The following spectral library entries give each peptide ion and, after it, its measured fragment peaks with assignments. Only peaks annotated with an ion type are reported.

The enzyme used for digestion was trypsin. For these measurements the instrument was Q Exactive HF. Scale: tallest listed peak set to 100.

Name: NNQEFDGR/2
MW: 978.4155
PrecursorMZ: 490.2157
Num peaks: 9
120.08 44 imm(F)
158.09 25 y1-NH3
175.12 80 y1
212.07 12 b2-NH3
232.14 100 y2
347.17 21 y3
494.24 37 y4
623.28 23 y5
751.34 15 y6
Estimated probability: 99%

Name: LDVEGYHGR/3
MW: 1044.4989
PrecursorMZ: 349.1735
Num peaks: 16
136.08 49 imm(Y)
158.09 8 y1-NH3
175.12 22 y1
185.10 10 y3^2
187.11 100 internal-DV-CO
195.09 6 internal-HG
201.12 21 a2
215.10 4 internal-DV
229.12 7 b2
232.14 24 y2
352.17 11 y3-NH3
358.15 7 internal-GYH
369.20 26 y3
589.28 39 y5
700.31 10 y6-H2O
718.32 32 y6
Estimated probability: 99%